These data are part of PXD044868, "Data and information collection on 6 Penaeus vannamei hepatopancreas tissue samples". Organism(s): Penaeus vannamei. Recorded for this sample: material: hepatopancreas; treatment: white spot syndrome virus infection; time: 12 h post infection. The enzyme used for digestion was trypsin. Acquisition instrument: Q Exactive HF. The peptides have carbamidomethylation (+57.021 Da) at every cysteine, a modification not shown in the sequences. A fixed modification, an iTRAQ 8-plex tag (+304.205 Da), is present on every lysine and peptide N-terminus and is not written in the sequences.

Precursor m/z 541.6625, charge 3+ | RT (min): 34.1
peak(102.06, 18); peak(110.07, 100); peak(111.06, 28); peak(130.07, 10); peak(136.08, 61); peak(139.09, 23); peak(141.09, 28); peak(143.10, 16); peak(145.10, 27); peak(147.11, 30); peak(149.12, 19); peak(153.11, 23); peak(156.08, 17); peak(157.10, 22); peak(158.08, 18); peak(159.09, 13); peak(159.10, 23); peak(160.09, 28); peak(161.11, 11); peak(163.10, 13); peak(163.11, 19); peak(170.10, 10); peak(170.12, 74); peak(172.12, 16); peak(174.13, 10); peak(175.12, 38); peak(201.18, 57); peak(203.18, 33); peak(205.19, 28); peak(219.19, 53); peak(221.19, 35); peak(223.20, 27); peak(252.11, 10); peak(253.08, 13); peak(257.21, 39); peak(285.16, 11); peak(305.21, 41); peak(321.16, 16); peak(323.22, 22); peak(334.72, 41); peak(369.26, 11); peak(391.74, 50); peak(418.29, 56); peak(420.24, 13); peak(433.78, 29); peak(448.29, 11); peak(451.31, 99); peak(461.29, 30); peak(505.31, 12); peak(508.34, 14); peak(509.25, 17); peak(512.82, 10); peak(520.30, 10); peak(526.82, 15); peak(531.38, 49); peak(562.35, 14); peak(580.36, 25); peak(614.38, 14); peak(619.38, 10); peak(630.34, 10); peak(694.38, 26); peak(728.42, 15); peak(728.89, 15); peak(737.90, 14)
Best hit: LIHNLNYK
Match confidence: firm, 99%
Formula: C61[13C]14H123N19[15N]2O18; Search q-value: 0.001; Precursor neutral mass: 1621.966 Da
Identified fragments: 110.07 [Imm-H], 136.08 [Imm-Y], 305.21 [whole tag], 334.72 [b3++], 391.74 [b4++], 418.29 [b1], 448.29 [b5++], 451.31 [y1], 505.31 [b6++], 531.38 [b2], 614.38 [y2], 728.42 [y3]